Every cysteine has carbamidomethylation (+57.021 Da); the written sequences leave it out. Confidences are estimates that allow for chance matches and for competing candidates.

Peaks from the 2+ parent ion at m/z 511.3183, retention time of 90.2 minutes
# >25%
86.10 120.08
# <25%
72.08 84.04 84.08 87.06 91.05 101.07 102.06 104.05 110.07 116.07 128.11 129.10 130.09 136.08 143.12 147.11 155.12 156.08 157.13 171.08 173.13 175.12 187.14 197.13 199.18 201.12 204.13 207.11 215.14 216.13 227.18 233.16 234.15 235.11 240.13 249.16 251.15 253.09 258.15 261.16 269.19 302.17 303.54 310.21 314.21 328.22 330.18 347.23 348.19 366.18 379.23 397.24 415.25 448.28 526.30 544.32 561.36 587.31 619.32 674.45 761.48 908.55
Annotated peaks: 147.11 y1 +K | 234.15 y2 +S | 347.23 y3 +L | 448.28 y4 +T | 561.36 y5 +I | 674.45 y6 +I | 761.48 y7 +S | 908.55 y8 +F | 261.16 b2 +IF | 348.19 b3 +S | 129.10 y1-18 | 130.09 y1-17 | 216.13 y2-18 | 330.18 b3-18 | 233.16 a2 | 173.13 int SI-28 | 187.14 int IT-28 | 197.13 int IT-18 | 199.18 int II-28 | 201.12 int SI | 207.11 int FS-28 | 215.14 int IT | 227.18 int II | 235.11 int FS | 302.17 int TLS | 310.21 int IIT-18 | 314.21 int SII | 328.22 int IIT | 415.25 int SIIT | 84.08 immonium K-17 | 86.10 immonium L/I | 120.08 immonium F
Candidate: IFSIITLSK (prob. 99%)
Modifications: none
Chemical formula: C49H84N10O13
Theoretical neutral mass: 1020.6219 Da
Mass error: +0.1 ppm
Intensity explained: 77%
Bond coverage: 8 of 8
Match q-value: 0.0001
Protein match: Putative cysteine ligase BshC (bshC, Q99UT3)
Residues: 104-112
Protein's organism: Staphylococcus aureus

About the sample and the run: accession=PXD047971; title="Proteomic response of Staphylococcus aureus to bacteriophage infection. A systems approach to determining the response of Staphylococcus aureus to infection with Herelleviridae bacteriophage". Organism(s): Staphylococcus aureus. The sample: strain: SA191REV (sequence type 239); material: cells; medium: LB. Protease: trypsin. Analysis was carried out on Q Exactive HF.